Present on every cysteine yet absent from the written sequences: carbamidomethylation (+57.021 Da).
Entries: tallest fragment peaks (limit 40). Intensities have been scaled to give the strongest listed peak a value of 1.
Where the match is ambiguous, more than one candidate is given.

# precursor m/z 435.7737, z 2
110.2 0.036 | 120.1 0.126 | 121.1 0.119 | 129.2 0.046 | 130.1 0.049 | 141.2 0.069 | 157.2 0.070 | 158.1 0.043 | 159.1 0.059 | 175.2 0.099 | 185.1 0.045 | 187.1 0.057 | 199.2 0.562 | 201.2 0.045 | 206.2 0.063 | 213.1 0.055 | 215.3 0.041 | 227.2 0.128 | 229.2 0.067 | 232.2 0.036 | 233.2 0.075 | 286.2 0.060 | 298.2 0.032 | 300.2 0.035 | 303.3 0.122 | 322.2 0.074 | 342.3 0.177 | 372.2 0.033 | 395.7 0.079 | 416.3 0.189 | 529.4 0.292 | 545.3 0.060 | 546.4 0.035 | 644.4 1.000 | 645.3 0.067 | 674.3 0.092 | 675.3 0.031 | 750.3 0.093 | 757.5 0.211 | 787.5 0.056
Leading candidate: IIDLLAGR
Probability correct: 90%
Alternative assignments: LLDLLAGR (confidence 10%)
Elemental formula: C39H71N11O11; Mass error: -0.7 ppm; Matched intensity: 65%; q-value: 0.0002; Order not shown by the fragments: none
Assignments (top candidate):
y1-H2O: 157.2
y1: 175.2
a2: 199.2
b2: 227.2
y2: 232.2
y3-NH3: 286.2
y3: 303.3
b3: 342.3
y4: 416.3
y5: 529.4
y6: 644.4
y6 isotope: 645.3
y7: 757.5

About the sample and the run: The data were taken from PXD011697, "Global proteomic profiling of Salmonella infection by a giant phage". The sample was obtained from Salmonella phage SPN3US. The sample: material: cells; medium: M9CA medium with glucose. The proteins underwent trypsin digestion. The data come from Orbitrap Fusion Lumos. Fragment masses are of low resolution, good to about 0.5 m/z.